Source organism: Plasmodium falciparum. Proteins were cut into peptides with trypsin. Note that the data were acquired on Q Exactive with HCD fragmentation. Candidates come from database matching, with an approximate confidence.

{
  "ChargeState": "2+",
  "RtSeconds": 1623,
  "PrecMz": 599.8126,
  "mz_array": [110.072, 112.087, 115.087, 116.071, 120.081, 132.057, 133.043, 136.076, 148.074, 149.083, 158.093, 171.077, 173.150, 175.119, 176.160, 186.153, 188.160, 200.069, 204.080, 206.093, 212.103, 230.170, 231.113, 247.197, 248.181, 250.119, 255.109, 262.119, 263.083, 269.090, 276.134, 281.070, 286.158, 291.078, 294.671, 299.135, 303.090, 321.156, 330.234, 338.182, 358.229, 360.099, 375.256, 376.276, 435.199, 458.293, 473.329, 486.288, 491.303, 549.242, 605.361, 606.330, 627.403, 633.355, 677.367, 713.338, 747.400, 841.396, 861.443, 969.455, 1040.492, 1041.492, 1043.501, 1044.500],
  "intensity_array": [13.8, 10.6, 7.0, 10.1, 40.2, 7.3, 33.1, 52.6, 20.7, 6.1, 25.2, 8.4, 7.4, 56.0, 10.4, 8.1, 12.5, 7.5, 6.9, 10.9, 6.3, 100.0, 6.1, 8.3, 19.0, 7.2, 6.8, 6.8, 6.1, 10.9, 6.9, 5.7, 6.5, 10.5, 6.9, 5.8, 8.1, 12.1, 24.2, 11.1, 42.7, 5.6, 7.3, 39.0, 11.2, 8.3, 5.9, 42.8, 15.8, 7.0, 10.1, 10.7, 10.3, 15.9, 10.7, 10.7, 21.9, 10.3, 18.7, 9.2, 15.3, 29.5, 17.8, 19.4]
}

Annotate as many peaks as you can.
175.12 y1; 338.18 y2; 713.34 y5; 841.40 y6; 358.23 b1; 486.29 b2; 633.36 b3; 747.40 b4; 861.44 b5; 158.09 y1-NH3; 321.16 y2-NH3; 435.20 y3-NH3; 549.24 y4-NH3; 330.23 a1; 458.29 a2; 605.36 a3; 262.12 internal FN; 276.13 internal QF; 112.09 Imm-R-NH3; 120.08 Imm-F; 136.08 Imm-Y; 230.17 whole tag

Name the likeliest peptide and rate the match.
1. [TMT6plex]-QQFNNYR: confident

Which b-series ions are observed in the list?
b1, b2, b3, b4 and b5.

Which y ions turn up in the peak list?
y1, y2, y5 and y6.